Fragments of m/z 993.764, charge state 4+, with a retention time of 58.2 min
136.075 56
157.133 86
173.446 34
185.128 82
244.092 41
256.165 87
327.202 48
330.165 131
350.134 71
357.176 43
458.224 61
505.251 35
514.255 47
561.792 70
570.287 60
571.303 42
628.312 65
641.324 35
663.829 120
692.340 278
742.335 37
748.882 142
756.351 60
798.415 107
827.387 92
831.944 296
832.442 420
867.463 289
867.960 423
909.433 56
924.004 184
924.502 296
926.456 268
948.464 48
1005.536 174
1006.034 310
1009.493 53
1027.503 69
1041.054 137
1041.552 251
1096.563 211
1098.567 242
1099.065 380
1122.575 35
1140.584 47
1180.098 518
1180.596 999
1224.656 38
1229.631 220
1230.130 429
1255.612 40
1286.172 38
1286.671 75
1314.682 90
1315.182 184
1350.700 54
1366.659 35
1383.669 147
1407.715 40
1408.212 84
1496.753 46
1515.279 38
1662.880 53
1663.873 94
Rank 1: none found

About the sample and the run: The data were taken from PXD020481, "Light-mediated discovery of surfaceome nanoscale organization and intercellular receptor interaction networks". Sample details: organism: Homo sapiens; material: purified holo-transferrin coupled to thiorhodamine singlet oxygen generator; biocytin-hydrazide: none; method: nanoLC reversed phase C18, Orbitrap Fusion Lumos, data-dependent acquisition. Proteolysis: trypsin. Ions fragmented via HCD.